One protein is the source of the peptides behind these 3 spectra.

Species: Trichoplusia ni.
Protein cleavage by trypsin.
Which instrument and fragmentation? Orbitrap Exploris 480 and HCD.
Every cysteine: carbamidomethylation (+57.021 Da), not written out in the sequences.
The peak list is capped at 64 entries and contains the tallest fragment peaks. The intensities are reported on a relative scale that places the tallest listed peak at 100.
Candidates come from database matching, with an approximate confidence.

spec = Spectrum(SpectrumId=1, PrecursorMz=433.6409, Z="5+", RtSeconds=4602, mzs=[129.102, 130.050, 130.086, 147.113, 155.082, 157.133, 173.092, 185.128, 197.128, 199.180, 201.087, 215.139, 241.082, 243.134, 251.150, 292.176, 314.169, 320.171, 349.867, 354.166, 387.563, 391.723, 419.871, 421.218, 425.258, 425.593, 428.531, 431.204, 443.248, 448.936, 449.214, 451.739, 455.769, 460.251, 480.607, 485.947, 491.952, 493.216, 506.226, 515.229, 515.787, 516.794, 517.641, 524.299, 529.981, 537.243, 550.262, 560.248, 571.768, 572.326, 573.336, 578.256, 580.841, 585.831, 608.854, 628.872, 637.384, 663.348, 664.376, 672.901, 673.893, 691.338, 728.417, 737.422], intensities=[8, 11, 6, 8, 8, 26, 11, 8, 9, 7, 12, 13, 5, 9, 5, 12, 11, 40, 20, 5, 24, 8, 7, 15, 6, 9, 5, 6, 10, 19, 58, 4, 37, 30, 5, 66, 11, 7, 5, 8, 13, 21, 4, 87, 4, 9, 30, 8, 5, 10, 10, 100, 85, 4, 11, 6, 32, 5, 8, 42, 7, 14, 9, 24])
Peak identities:
m/z 129.102: y1-H2O
m/z 130.086: y1-NH3
m/z 147.113: y1
m/z 157.133: AI-CO internal
m/z 173.092: EA-CO internal
m/z 185.128: AI internal
m/z 201.087: EA internal
m/z 215.139: EL-CO internal
m/z 243.134: EL internal
m/z 251.150: IH internal
m/z 292.176: a2
m/z 314.169: LEA internal
m/z 320.171: b2
m/z 349.867: y8+++
m/z 387.563: y9+++
m/z 421.218: a3
m/z 425.258: y10+++
m/z 425.593: y10+++ M+1
m/z 431.204: b3-H2O
m/z 448.936: y11+++
m/z 449.214: b3
m/z 455.769: y7++
m/z 491.952: y12+++
m/z 515.787: y8-NH3++
m/z 524.299: y8++
m/z 550.262: a4
m/z 560.248: b4-H2O
m/z 572.326: y9-NH3++
m/z 578.256: b4
m/z 580.841: y9++
m/z 628.872: y10-NH3++
m/z 637.384: y10++
m/z 663.348: a5
m/z 672.901: y11++
m/z 691.338: b5
m/z 728.417: y12-H2O++
m/z 737.422: y12++
Plausible peptides:
1) RYEELEAIIHSLRNHRK	99%

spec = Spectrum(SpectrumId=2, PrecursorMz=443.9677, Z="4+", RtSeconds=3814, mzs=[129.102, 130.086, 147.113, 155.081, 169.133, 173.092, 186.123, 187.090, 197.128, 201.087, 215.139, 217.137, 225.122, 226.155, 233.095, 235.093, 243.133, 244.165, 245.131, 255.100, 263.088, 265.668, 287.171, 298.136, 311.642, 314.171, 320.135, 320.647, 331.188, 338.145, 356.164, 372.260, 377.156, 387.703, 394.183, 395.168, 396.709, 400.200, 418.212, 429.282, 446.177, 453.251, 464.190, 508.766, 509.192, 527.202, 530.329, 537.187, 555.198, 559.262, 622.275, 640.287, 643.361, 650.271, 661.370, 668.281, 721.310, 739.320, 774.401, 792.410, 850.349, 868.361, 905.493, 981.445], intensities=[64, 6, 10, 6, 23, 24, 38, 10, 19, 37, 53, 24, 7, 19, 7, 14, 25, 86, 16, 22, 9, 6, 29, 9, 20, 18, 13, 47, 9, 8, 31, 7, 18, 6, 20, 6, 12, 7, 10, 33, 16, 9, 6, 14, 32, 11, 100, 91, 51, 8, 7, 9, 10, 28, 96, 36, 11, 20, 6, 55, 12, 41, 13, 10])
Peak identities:
m/z 129.102: y1-H2O
m/z 130.086: y1-NH3
m/z 147.113: y1
m/z 173.092: a2
m/z 186.123: GK internal
m/z 201.087: b2
m/z 215.139: EL-CO internal
m/z 217.137: LM-CO internal
m/z 225.122: EL-H2O internal
m/z 226.155: y2-H2O
m/z 233.095: MT internal
m/z 235.093: MM-CO internal
m/z 243.133: EL internal
m/z 244.165: y2
m/z 245.131: LM internal
m/z 263.088: MM internal
m/z 265.668: y5++
m/z 287.171: TGK internal
m/z 314.171: LAE internal
m/z 320.135: b3-H2O
m/z 331.188: y6++
m/z 338.145: b3
m/z 372.260: y3
m/z 377.156: b4-H2O
m/z 387.703: y7-H2O++
m/z 395.168: b4
m/z 396.709: y7++
m/z 418.212: MTGK internal
m/z 429.282: y4
m/z 453.251: y8++
m/z 508.766: y9-H2O++
m/z 527.202: a5
m/z 530.329: y5
m/z 537.187: b5-H2O
m/z 555.198: b5
m/z 640.287: a6
m/z 643.361: y6-H2O
m/z 650.271: b6-H2O
m/z 661.370: y6
m/z 668.281: b6
m/z 721.310: b7-H2O
m/z 739.320: b7
m/z 774.401: y7-H2O
m/z 792.410: y7
m/z 850.349: b8-H2O
m/z 868.361: b8
m/z 905.493: y8
m/z 981.445: b9
Plausible peptides:
1) EAHGCLAELMMTGKPK	99%

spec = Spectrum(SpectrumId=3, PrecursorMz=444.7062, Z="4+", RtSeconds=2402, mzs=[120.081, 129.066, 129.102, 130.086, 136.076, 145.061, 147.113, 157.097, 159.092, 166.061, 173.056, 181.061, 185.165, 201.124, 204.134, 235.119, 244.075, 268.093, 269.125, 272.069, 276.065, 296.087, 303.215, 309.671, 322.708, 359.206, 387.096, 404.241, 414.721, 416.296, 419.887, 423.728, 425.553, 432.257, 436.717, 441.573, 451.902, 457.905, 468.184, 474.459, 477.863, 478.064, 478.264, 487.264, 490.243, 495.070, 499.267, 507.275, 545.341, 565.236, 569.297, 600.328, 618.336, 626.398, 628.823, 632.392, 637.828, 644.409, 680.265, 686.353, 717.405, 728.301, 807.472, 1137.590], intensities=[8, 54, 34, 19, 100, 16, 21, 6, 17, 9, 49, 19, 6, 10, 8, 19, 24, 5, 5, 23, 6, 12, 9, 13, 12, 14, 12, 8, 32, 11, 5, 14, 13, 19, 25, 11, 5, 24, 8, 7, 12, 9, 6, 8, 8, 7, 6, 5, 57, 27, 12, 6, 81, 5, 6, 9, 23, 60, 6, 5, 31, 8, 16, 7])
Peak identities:
m/z 129.102: y1-H2O
m/z 130.086: y1-NH3
m/z 136.076: imm Y
m/z 147.113: y1
m/z 272.069: b2-H2O
m/z 322.708: y5++
m/z 387.096: b3-H2O
m/z 404.241: y6++
m/z 416.296: y3
m/z 425.553: y10+++
m/z 457.905: y11+++
m/z 468.184: HSNE internal
m/z 545.341: y4
m/z 565.236: PHSNE internal
m/z 569.297: y9++
m/z 626.398: y5-H2O
m/z 628.823: y10-H2O++
m/z 637.828: y10++
m/z 644.409: y5
m/z 686.353: y11++
m/z 728.301: PHSNEY internal
m/z 807.472: y6
m/z 1137.590: y9
Plausible peptides:
1) ECDPHSNEYVERLK	99%

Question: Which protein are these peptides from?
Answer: Eukaryotic translation initiation factor 3 subunit C (LOC113503061, A0A7E5WK01).

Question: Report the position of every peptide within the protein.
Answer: RYEELEAIIHSLRNHRK (50-66), ECDPHSNEYVERLK (438-451), EAHGCLAELMMTGKPK (591-606).

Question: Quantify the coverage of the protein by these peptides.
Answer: Coverage: 47 of 884 residues, 5%.